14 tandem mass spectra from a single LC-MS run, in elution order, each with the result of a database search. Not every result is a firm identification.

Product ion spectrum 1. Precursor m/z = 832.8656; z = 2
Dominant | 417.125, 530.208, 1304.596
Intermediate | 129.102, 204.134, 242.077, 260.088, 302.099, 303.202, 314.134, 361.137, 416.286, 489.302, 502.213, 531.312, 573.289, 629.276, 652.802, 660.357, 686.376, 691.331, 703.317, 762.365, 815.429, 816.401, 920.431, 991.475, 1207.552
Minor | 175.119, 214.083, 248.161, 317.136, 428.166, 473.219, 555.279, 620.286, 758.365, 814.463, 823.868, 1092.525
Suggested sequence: [Carbamidomethyl]-SDTPDTASAAAQEDTK (0.60); alternatively SD[Carbamidomethyl]TPDTASAAAQEDTK (0.10)
Identified fragments for the first candidate: 248.161: y2 | 620.286: y5 | 691.331: y6 | 762.365: y7 | 920.431: y9 | 991.475: y10 | 1092.525: y11 | 1207.552: y12 | 1304.596: y13 | 652.802: y13²⁺ | 703.317: y14²⁺ | 260.088: b2 | 361.137: b3 | 129.102: y1-H2O | 242.077: b2-H2O | 823.868: p-H2O²⁺ | 314.134: internal DTP

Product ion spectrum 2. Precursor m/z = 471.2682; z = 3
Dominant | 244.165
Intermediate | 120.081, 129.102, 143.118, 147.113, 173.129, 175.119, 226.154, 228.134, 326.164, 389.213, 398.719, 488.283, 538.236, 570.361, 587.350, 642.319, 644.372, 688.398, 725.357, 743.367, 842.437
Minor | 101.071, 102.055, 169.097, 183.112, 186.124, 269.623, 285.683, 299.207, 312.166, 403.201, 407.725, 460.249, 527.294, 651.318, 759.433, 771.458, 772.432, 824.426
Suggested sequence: [Carbamidomethyl]-GGQKVDTVVGAVPK (0.25); alternatively GGQK[Carbamidomethyl]VDTVVGAVPK (0.10)
Identified fragments for the first candidate: 147.113: y1 | 244.165: y2 | 570.361: y6 | 285.683: y6²⁺ | 527.294: b5 | 642.319: b6 | 743.367: b7 | 842.437: b8 | 129.102: y1-H2O | 226.154: y2-H2O | 725.357: b7-H2O | 824.426: b8-H2O | 228.134: internal VGA | 101.071: imm. Q

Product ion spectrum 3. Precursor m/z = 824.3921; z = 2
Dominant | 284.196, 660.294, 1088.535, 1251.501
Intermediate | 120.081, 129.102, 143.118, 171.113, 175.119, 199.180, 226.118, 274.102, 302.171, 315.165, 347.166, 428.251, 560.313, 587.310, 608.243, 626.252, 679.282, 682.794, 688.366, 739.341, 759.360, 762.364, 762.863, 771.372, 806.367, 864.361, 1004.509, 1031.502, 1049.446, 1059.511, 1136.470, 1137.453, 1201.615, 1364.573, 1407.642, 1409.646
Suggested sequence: AVLIN[Deamidated]SGQANAC[Carbamidomethyl]TGDR (0.98)
Mods: deamidation on N5 and carbamidomethylation on C12
Identified fragments: 175.119: y1 | 347.166: y3 | 608.243: y5 | 679.282: y6 | 864.361: y8 | 1049.446: y10 | 1136.470: y11 | 1251.501: y12 | 626.252: y12²⁺ | 1364.573: y13 | 682.794: y13²⁺ | 739.341: y14²⁺ | 171.113: b2 | 284.196: b3 | 143.118: a2 | 274.102: internal TGD

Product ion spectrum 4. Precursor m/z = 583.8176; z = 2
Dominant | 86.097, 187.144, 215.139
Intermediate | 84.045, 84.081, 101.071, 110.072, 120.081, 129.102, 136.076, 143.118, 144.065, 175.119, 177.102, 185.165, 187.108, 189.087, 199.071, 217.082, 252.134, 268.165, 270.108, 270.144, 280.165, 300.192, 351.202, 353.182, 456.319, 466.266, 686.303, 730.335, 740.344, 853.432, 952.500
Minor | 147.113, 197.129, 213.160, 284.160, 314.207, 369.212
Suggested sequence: TLVIYDDLSK (0.80)
Identified fragments: 147.113: y1 | 740.344: y6 | 853.432: y7 | 952.500: y8 | 215.139: b2 | 314.207: b3 | 129.102: y1-H2O | 197.129: b2-H2O | 187.144: a2 | 84.081: imm. K-NH3 | 86.097: imm. L/I | 136.076: imm. Y

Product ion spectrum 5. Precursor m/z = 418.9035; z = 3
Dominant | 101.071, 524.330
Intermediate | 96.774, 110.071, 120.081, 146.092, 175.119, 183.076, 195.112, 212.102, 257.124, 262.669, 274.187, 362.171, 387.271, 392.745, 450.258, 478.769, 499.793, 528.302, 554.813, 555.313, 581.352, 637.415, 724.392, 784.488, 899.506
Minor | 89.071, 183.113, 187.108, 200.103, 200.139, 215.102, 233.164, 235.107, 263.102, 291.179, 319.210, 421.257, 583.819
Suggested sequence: [Carbamidomethyl]-AQVDFIHLVR (0.70)
Identified fragments: 175.119: y1 | 274.187: y2 | 387.271: y3 | 524.330: y4 | 262.669: y4²⁺ | 637.415: y5 | 319.210: y5²⁺ | 784.488: y6 | 392.745: y6²⁺ | 899.506: y7 | 450.258: y7²⁺ | 499.793: y8²⁺ | 257.124: b2 | 554.813: y9-H2O²⁺ | 555.313: y9-NH3²⁺ | 101.071: a1 | 187.108: internal VD-CO | 215.102: internal VD | 235.107: internal DF-CO | 263.102: internal DF | 362.171: internal VDF | 110.071: imm. H | 120.081: imm. F

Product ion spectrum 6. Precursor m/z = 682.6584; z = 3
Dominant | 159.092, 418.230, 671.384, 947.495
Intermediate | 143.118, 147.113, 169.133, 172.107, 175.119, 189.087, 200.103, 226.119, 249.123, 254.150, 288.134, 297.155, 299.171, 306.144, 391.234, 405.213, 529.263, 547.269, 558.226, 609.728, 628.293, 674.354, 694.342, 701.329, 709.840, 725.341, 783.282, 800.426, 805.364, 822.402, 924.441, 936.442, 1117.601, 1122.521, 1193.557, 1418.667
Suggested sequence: STDGPVAPQAWNQFEPSSK (0.99)
Mods: none
Identified fragments: 147.113: y1 | 418.230: y4 | 547.269: y5 | 694.342: y6 | 822.402: y7 | 936.442: y8 | 1122.521: y9 | 1193.557: y10 | 1418.667: y12 | 709.840: y12²⁺ | 189.087: b2 | 628.293: b7 | 725.341: b8 | 924.441: b10 | 529.263: y5-H2O | 701.329: y12-NH3²⁺ | 172.107: internal QA-CO | 200.103: internal QA | 226.119: internal PQ | 254.150: internal GPV | 297.155: internal APQ | 159.092: imm. W

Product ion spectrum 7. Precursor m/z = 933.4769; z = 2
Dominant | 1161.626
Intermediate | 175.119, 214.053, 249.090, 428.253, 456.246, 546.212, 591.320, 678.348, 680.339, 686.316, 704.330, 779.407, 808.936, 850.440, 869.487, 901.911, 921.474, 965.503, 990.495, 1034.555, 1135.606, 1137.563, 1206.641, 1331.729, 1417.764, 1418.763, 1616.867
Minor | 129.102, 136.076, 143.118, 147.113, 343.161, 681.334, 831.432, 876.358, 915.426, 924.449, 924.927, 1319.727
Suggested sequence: DTSGNALATIATASPM[Oxidation]SIK via the M+1 peak (0.95)
Mods: oxidation on M16
Identified fragments: 147.113: y1 | 591.320: y5 | 678.348: y6 | 850.440: y8 | 921.474: y9 | 1034.555: y10 | 1135.606: y11 | 1206.641: y12 | 1319.727: y13 | 546.212: b6 | 129.102: y1-H2O | 924.449: p-NH3²⁺

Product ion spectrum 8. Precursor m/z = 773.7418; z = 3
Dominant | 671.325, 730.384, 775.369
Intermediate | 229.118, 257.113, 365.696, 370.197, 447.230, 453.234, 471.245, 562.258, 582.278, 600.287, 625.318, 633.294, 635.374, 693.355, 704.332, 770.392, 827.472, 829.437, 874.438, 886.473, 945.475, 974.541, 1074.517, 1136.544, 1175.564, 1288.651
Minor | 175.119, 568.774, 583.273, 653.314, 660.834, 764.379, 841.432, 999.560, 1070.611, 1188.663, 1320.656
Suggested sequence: C[Carbamidomethyl]LNGLK[Carbamidomethyl]ETYIALGVPTQSAAR (0.15); alternatively C[Carbamidomethyl]LNGLKE[Carbamidomethyl]TYIALGVPTQSAAR (0.10); alternatively [Carbamidomethyl]-C[Carbamidomethyl]LNGLKETYIALGVPTQSAAR (0.10)
Identified fragments for the first candidate: 175.119: y1 | 730.384: y7 | 365.696: y7²⁺ | 886.473: y9 | 999.560: y10 | 1136.544: b9 | 568.774: b9²⁺ | 625.318: b10²⁺ | 1320.656: b11 | 660.834: b11²⁺

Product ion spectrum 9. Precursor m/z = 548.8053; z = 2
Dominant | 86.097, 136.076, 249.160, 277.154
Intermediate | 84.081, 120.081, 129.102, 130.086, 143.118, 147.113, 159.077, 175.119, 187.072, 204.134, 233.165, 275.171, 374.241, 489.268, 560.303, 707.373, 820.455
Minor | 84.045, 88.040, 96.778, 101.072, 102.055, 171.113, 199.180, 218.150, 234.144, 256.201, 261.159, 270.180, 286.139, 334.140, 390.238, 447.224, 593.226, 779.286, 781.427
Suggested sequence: YLLFAD[Carbamidomethyl]VAK (0.25)
Identified fragments: 147.113: y1 | 218.150: y2 | 489.268: y4 | 560.303: y5 | 707.373: y6 | 820.455: y7 | 277.154: b2 | 390.238: b3 | 129.102: y1-H2O | 130.086: y1-NH3 | 249.160: a2 | 143.118: internal VA-CO | 171.113: internal VA | 233.165: internal LF-CO | 261.159: internal LF | 374.241: internal LLF | 84.081: imm. K-NH3 | 86.097: imm. L/I | 120.081: imm. F | 136.076: imm. Y

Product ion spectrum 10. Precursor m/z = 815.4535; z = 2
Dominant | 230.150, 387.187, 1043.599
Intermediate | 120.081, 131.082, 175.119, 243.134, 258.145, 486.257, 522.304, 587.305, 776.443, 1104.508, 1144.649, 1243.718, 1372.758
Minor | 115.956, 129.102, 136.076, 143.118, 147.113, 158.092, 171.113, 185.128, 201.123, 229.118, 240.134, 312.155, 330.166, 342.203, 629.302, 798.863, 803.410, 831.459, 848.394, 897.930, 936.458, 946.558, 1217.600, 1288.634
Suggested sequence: [Carbamidomethyl]-TVEVTPGIGQVAVFR (0.65)
Identified fragments: 175.119: y1 | 776.443: y7 | 1043.599: y10 | 522.304: y10²⁺ | 1144.649: y11 | 1243.718: y12 | 1372.758: y13 | 258.145: b2 | 387.187: b3 | 486.257: b4 | 587.305: b5 | 158.092: y1-NH3 | 240.134: b2-H2O | 131.082: a1 | 230.150: a2 | 143.118: internal GI-CO | 171.113: internal GI | 201.123: internal VT | 229.118: internal VE | 312.155: internal EVT-H2O | 330.166: internal EVT | 120.081: imm. F

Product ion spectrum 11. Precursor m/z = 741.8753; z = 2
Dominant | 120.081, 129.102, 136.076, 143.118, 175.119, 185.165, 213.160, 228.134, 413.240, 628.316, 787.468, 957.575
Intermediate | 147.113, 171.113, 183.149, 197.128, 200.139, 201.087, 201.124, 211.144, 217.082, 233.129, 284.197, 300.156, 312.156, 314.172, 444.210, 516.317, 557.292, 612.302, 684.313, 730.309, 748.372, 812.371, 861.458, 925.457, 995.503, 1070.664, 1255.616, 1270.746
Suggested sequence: DTLNLLQTGFGM[Oxidation]R via the M+1 peak (0.99)
Mods: oxidation on M12
Identified fragments: 175.119: y1 | 684.313: y6 | 812.371: y7 | 925.457: y8 | 217.082: b2 | 444.210: b4 | 557.292: b5 | 748.372: y7-CH4SO | 861.458: y8-CH4SO | 312.156: b3-H2O | 120.081: imm. F

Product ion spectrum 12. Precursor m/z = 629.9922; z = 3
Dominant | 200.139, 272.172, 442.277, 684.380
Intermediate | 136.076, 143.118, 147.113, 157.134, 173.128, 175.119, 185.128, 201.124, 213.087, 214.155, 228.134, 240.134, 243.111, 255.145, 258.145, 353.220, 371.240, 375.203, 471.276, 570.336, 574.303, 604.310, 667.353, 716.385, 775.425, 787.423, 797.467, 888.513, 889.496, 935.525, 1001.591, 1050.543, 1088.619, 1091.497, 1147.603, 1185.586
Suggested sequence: NLFQTVDSDALNQAVPR (0.99)
Mods: none
Identified fragments: 175.119: y1 | 272.172: y2 | 371.240: y3 | 442.277: y4 | 570.336: y5 | 684.380: y6 | 797.467: y7 | 1185.586: y11 | 228.134: b2 | 375.203: b3 | 604.310: b5 | 1091.497: b10 | 255.145: y2-NH3 | 667.353: y6-NH3 | 200.139: a2 | 157.134: internal AL-CO | 173.128: internal TV-CO | 185.128: internal AL | 201.124: internal TV | 243.111: internal NQ

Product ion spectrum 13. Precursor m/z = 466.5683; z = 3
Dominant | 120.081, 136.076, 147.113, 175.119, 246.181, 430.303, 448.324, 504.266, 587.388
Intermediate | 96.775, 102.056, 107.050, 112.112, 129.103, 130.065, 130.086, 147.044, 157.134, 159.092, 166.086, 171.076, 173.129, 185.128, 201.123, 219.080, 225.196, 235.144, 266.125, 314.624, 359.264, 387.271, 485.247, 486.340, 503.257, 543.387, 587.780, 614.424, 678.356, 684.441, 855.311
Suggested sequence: VYEPLEAIALVK, carrying an iron(III) ion in place of three protons (+52.911 Da) at an undetermined site (0.90)
Identified fragments: 147.113: y1 | 246.181: y2 | 359.264: y3 | 430.303: y4 | 543.387: y5 | 614.424: y6 | 855.311: b7 | 129.103: y1-H2O | 130.086: y1-NH3 | 235.144: a2 | 102.056: imm. E | 136.076: imm. Y

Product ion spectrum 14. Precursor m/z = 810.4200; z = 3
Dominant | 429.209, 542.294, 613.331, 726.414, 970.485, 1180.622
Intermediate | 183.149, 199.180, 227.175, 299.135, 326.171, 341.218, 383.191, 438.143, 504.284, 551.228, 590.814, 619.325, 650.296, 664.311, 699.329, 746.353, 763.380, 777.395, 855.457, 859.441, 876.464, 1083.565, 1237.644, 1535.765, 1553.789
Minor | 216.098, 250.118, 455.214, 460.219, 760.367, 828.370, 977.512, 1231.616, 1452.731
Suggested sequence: LINYC[Carbamidomethyl]LVTGGTGPLDELAIN[Ammonia-loss]GQK (0.60); alternatively LINYC[Carbamidomethyl]LVTGGTGPLDELAINGQ[Ammonia-loss]K (0.10)
Identified fragments for the first candidate: 429.209: y4 | 542.294: y5 | 613.331: y6 | 726.414: y7 | 855.457: y8 | 970.485: y9 | 1083.565: y10 | 1180.622: y11 | 590.814: y11²⁺ | 1237.644: y12 | 619.325: y12²⁺ | 1452.731: y15 | 1553.789: y16 | 227.175: b2 | 341.218: b3 | 504.284: b4 | 664.311: b5 | 777.395: b6 | 876.464: b7 | 977.512: b8 | 1535.765: y16-H2O | 760.367: b6-NH3 | 859.441: b7-NH3 | 1231.616: b12-H2O | 199.180: a2 | 216.098: internal TGG | 326.171: internal PLD | 383.191: internal GPLD | 438.143: internal NYC[Carbamidomethyl] | 455.214: internal PLDE | 551.228: internal INYC[Carbamidomethyl]

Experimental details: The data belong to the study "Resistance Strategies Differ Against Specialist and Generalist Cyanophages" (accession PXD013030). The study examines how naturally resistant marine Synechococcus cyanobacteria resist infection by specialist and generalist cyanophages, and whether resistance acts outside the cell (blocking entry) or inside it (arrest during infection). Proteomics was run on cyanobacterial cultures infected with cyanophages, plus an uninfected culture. Conditions of this sample: organism: Synechococcus; treatment: cyanophage infection. The peptides come from proteins digested with trypsin. Instrument: Q Exactive (fragmentation by HCD).